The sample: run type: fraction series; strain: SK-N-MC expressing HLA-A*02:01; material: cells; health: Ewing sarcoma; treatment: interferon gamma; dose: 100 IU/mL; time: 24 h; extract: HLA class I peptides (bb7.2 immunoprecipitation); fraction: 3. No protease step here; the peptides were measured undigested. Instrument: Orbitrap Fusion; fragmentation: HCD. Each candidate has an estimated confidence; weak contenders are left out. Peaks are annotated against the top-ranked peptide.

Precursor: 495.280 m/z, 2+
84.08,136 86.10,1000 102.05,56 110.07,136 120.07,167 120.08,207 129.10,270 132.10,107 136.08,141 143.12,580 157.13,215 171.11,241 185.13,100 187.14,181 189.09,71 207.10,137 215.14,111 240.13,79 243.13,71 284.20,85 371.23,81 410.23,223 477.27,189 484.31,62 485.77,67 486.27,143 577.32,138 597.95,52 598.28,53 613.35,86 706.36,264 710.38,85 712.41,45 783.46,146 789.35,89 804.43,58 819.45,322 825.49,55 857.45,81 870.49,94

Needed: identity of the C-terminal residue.
That is threonine (T).

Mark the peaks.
{"84.08": "immonium K-NH3", "86.10": "immonium L/I", "102.05": "y(1)-H2O", "120.07": "y(1)", "143.12": "a(2)", "171.11": "b(2)", "189.09": "y(2)-H2O", "207.10": "y(2)", "215.14": "internal LE-CO", "243.13": "internal LE", "284.20": "b(3)", "371.23": "internal LEK", "410.23": "y(7)^2", "484.31": "internal LLEK", "486.27": "precursor-H2O^2", "577.32": "y(5)", "706.36": "y(6)", "783.46": "b(7)", "819.45": "y(7)", "870.49": "b(8)"}

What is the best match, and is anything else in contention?
1. GLLEKLEST: 99%

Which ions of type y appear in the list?
y1, y2, y5, y6 and y7.

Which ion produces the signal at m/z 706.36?
m/z 706.36 is y(6): the last 6 residues (EKLEST), charge 1+.

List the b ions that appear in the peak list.
b2, b3, b7 and b8.

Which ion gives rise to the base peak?
That's immonium L/I at m/z 86.10, in other words the immonium ion of leucine or isoleucine.